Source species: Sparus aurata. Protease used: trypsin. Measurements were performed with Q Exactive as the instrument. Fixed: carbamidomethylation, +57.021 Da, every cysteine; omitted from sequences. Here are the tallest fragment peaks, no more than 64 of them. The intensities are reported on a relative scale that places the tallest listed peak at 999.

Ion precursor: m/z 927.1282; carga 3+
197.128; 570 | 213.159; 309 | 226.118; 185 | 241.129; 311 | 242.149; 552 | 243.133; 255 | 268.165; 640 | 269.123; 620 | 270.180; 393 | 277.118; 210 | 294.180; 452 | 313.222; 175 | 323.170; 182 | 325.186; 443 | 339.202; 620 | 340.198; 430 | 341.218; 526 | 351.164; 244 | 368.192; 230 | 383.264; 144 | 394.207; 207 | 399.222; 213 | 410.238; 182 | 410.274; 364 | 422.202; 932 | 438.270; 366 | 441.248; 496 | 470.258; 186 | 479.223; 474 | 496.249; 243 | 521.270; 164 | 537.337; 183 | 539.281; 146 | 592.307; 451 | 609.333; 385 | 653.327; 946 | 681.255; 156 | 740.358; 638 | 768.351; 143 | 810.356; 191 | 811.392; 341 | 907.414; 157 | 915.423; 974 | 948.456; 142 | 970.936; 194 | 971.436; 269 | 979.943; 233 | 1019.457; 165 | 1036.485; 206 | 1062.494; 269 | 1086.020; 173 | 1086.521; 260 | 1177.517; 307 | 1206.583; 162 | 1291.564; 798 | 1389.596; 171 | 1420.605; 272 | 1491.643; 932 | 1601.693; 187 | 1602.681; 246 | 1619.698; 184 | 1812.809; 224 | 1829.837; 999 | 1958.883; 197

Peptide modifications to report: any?
No modifications to list.

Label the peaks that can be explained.
ion	m/z
y17+	1829.837
y17++	915.423
y5+	653.327
b5-NH3+	422.202
y14+	1491.643
y12+	1291.564
internal PVA	268.165
y6+	740.358
b3+	269.123
internal PIQ	339.202
internal PV	197.128
internal IQ	242.149
internal VAGI	341.218
y3+	441.248
b6-NH3+	479.223
y2+	294.180
b7-NH3+	592.307
internal PVAG	325.186
a4+	340.198
internal GIV	270.180
b7+	609.333
internal PVAGI	438.270
y7+	811.392
a3+	241.129
internal IV	213.159
y10+	1177.517
y13+	1420.605
y9+	1062.494
y18-NH3++	971.436
y20++ isotope	1086.521
internal IE	243.133
y15-NH3+	1602.681
b4-NH3+	351.164
b6+	496.249
y18++	979.943
b4+	368.192
y17-NH3+	1812.809
y19++	1036.485
y18+	1958.883
y18-H2O++	970.936
y15++	810.356
y15-H2O+	1601.693
y15+	1619.698
internal PVAGIV	537.337
internal PIQA	410.238
y20++	1086.020
y23++	1206.583
internal PIQAE	539.281
internal GIVI	383.264
y8+	948.456

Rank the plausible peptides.
1. GNPVAGIVIEPIQAEGGDNHASPDFFK (confidence 99%)

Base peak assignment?
m/z 1829.837 is identified as y17+, representing the last 17 residues (PIQAEGGDNHASPDFFK), charge 1+.